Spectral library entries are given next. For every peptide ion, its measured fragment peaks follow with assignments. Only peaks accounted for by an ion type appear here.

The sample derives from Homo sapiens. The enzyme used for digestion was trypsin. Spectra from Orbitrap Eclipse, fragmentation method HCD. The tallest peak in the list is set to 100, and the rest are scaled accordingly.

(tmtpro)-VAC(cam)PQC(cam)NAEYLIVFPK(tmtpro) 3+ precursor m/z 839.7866
120.081 -- 7 <imm F> / 136.075 -- 13 <imm Y> / 305.214 -- 13 <tag ion> / 346.117 -- 11 <int C(cam)NA> / 386.149 -- 7 <int C(cam)PQ> /
404.283 -- 18 <b1> / 451.320 -- 37 <y1> / 475.320 -- 42 <b2> / 548.373 -- 100 <y2> / 571.226 -- 7 <int PQC(cam)NA> /
607.354 -- 11 <a3> / 635.350 -- 89 <b3> / 695.441 -- 40 <y3> / 794.508 -- 14 <y4> / 832.464 -- 8 <a5> /
860.461 -- 38 <b5> / 1020.488 -- 13 <b6> / 1334.618 -- 10 <b9>
Assignment confidence: 99%

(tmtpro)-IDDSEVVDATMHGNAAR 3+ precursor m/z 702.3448
110.071 -- 8 <imm H> / 175.118 -- 12 <y1> / 199.070 -- 3 <int SE-H2O> / 215.102 -- 4 <int VD> / 217.081 -- 3 <int SE> /
270.107 -- 4 <int DAT-H2O> / 288.117 -- 2 <int DAT> / 305.213 -- 5 <tag ion> / 313.161 -- 20 <y6²⁺> / 314.170 -- 3 <int VVD> /
317.192 -- 3 <y3> / 378.680 -- 4 <y7²⁺> / 380.166 -- 2 <int HGNA> / 390.301 -- 3 <a1> / 418.296 -- 12 <b1> /
429.204 -- 6 <y8²⁺> / 431.234 -- 4 <y4> / 455.718 -- 2 <y9-H2O²⁺> / 464.723 -- 7 <y9²⁺> / 471.229 -- 3 <y5-NH3> /
488.255 -- 37 <y5> / 522.236 -- 5 <y10²⁺> / 533.324 -- 12 <b2> / 571.770 -- 4 <y11²⁺> / 608.287 -- 3 <y6-NH3> /
625.314 -- 39 <y6> / 648.350 -- 26 <b3> / 717.372 -- 17 <b4-H2O> / 735.382 -- 25 <b4> / 756.353 -- 21 <y7> /
836.429 -- 12 <a5> / 846.412 -- 8 <b5-H2O> / 857.401 -- 26 <y8> / 864.423 -- 100 <b5> / 928.438 -- 31 <y9> /
935.495 -- 6 <a6> / 963.491 -- 34 <b6> / 1025.454 -- 4 <y10-H2O> / 1026.444 -- 3 <y10-NH3> / 1043.464 -- 45 <y10> /
1062.559 -- 5 <b7> / 1124.523 -- 3 <y11-H2O> / 1142.532 -- 30 <y11> / 1177.585 -- 7 <b8> / 1241.599 -- 5 <y12> /
1331.657 -- 3 <b10-H2O>
Assignment confidence: 99%